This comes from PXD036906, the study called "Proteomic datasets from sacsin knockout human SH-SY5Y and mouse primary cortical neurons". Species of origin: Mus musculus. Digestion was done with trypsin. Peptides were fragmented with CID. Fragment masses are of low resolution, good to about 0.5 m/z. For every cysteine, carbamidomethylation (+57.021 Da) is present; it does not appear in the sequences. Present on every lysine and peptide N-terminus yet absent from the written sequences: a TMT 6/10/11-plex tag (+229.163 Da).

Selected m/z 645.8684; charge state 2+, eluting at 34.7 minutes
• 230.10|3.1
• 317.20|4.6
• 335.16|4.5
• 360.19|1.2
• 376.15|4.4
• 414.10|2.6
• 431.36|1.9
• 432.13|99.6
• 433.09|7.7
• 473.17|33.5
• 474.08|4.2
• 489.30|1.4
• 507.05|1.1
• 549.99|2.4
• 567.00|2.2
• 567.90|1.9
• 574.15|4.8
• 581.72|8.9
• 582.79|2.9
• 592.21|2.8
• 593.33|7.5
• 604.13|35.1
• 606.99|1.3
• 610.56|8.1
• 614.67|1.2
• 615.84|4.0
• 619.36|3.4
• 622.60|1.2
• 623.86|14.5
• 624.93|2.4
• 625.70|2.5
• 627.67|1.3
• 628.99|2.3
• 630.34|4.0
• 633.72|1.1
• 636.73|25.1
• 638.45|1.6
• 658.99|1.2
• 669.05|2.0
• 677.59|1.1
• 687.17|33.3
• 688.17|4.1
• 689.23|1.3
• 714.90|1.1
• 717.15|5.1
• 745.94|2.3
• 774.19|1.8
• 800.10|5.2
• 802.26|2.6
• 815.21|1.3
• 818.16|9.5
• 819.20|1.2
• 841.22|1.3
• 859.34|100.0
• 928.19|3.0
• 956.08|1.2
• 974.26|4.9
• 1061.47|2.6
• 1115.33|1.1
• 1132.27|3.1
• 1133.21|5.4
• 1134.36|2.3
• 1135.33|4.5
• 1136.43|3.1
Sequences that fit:
  SN[Deamidated]GDLTPK - confident, 99%
Chemical formula: C50[13C]8H97N11[15N]2O19; Error: -0.8 ppm; Bond coverage: 7 of 7; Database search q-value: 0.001; Source protein: MARCKS-related protein (Marcksl1, P28667)
Peak assignments: 317.20 = b1, 376.15 = y1, 414.10 = b2-H2O, 432.13 = b2, 433.09 = b2 isotope, 473.17 = y2, 474.08 = y2 isotope, 574.15 = y3, 604.13 = b4, 636.73 = precursor-H2O^2+, 687.17 = y4, 688.17 = y4 isotope, 717.15 = b5, 800.10 = b6-H2O, 802.26 = y5, 818.16 = b6, 819.20 = b6 isotope, 859.34 = y6, 974.26 = y7